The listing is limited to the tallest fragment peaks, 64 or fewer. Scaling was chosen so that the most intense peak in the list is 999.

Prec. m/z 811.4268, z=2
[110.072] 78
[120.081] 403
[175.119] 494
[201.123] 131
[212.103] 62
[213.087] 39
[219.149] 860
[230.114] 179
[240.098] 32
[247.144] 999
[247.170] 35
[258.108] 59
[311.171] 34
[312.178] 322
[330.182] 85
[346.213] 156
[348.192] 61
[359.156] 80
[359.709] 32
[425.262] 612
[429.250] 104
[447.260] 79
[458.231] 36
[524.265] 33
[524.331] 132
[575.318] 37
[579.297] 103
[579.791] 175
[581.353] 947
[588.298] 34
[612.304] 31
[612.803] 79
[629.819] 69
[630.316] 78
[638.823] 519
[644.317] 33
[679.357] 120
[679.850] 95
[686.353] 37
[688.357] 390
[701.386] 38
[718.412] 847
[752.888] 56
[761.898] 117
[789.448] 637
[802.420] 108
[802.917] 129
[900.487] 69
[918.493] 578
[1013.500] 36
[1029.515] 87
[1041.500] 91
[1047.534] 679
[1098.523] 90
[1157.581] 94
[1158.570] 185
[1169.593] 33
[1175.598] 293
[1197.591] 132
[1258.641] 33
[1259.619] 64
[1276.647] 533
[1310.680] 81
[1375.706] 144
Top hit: VFVTQEEAHGVLHR [confident, 99%]
Modified residues: none
Calculated mass: 1620.8372 Da
Matched intensity: 97%
Backbone bonds with an ion: 13 of 13
Protein: Coagulation factor VII (F7, P08709)
Position in protein: 44-57
Species: Homo sapiens
Neutral mass: 1620.839 Da
Fragment annotation: 110.072 is Imm-H | 120.081 is Imm-F | 175.119 is y1+ | 201.123 is VT internal | 212.103 is TQ-H2O internal | 219.149 is a2+ | 230.114 is TQ internal | 240.098 is QE-H2O internal | 247.144 is b2+ | 258.108 is QE internal | 312.178 is y2+ | 330.182 is FVT-H2O internal | 346.213 is b3+ | 348.192 is FVT internal | 359.156 is TQE internal | 425.262 is y3+ | 429.250 is b4-H2O+ | 447.260 is b4+ | 524.331 is y4+ | 575.318 is b5+ | 579.297 is y10-H2O++ | 579.791 is y10-NH3++ | 581.353 is y5+ | 588.298 is y10++ | 629.819 is y11-H2O++ | 630.316 is y11-NH3++ | 638.823 is y11++ | 679.357 is y12-H2O++ | 679.850 is y12-NH3++ | 686.353 is b6-H2O+ | 688.357 is y12++ | 701.386 is y6-NH3+ | 718.412 is y6+ | 752.888 is y13-H2O++ | 761.898 is y13++ | 789.448 is y7+ | 802.420 is parent-H2O++ | 802.917 is parent-NH3++ | 900.487 is y8-H2O+ | 918.493 is y8+ | 1013.500 is a9+ | 1029.515 is y9-H2O+ | 1041.500 is b9+ | 1047.534 is y9+ | 1098.523 is b10+ | 1157.581 is y10-H2O+ | 1158.570 is y10-NH3+ | 1169.593 is a11+ | 1175.598 is y10+ | 1197.591 is b11+ | 1258.641 is y11-H2O+ | 1259.619 is y11-NH3+ | 1276.647 is y11+ | 1310.680 is b12+ | 1375.706 is y12+

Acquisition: In terms of species, the sample is from Homo sapiens. Enzyme: trypsin. Fragmentation mode: HCD.